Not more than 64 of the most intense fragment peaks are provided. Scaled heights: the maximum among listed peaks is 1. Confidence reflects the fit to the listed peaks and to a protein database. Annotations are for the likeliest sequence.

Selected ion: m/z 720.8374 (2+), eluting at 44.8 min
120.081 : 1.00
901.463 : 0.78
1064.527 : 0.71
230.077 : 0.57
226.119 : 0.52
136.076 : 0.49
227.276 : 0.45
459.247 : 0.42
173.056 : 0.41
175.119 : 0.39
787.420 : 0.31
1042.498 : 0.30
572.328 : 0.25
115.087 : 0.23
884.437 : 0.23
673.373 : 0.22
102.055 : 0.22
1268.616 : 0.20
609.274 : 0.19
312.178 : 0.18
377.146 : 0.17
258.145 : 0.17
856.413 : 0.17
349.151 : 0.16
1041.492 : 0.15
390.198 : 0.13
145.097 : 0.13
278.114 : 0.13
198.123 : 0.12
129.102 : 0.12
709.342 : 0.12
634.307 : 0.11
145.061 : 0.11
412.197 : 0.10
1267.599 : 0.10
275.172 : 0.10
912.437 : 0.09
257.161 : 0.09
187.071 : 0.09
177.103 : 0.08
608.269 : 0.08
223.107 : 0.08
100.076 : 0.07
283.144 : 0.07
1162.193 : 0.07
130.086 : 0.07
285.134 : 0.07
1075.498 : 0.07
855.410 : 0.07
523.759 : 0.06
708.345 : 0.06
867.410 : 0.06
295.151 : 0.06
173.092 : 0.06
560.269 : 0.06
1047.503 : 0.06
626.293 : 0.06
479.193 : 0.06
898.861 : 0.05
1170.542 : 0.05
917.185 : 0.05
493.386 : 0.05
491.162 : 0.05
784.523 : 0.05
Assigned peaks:
F immonium: 120.08
y7: 901.46
y8: 1064.53
b2: 230.08
Y immonium: 136.08
y3: 459.25
b1: 173.06
y1: 175.12
y6: 787.42
y4: 572.33
y7-NH3: 884.44
y5: 673.37
E immonium: 102.06
y10: 1268.62
y2: 312.18
b3: 377.15
a3: 349.15
int. YN: 278.11
a1: 145.06
int. FH: 285.13
y8-H2O²⁺: 523.76
y2-NH3: 295.15
y8-NH3: 1047.50
y10-NH3²⁺: 626.29
Rank 1: (carb)-EGFYNNTIFHR
Confidence: very likely, 90%
Alternatives: none found
PTMs: carbamylation on the N-terminus | Elemental formula: C65H89N19O19 | Theoretical neutral mass: 1439.6582 Da | Mass error: +1.4 ppm | Share of listed intensity explained: 61% | Cleavages seen: 10 of 10 | Observed mass: 1439.660 Da | Order not shown by the fragments: none

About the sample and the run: The digesting enzyme was trypsin. Frag. method: HCD.